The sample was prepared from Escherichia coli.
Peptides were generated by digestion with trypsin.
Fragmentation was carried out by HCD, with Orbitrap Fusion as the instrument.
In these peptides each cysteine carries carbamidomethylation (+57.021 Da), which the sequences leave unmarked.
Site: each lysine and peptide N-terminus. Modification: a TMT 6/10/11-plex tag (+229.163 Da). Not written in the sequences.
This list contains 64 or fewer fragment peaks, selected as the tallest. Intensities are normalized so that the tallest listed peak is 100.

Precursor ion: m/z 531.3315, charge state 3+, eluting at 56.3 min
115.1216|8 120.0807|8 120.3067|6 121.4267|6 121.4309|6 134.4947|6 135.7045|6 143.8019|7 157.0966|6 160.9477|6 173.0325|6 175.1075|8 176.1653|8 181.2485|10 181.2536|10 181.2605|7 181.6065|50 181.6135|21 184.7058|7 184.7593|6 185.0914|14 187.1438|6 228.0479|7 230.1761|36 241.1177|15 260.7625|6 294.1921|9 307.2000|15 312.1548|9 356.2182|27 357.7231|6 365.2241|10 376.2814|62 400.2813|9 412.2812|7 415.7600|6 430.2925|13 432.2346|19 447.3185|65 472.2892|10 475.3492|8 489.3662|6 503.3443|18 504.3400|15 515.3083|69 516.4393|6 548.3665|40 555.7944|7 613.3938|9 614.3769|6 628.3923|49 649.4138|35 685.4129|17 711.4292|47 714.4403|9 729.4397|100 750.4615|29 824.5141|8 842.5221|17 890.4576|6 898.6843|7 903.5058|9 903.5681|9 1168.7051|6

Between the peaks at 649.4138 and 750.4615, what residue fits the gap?
Gap: 101.0477 | Match: threonine (T) | Residue mass: 101.0477

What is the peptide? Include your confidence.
{"GLDITITTTAK": "confident, 99%"}

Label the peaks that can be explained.
376.28 y1, 447.32 y2, 548.37 y3, 649.41 y4, 750.46 y5, 400.28 b2, 515.31 b3, 628.39 b4, 729.44 b5, 842.52 b6, 430.29 y2-NH3, 711.43 b5-H2O, 824.51 b6-H2O

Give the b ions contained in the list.
b2, b3, b4, b5 and b6.

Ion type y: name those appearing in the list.
y1, y2, y3, y4 and y5.

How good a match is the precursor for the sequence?
Since the calculated m/z is 531.3272, the error works out to +8.1 ppm.

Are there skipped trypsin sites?
No missed sites.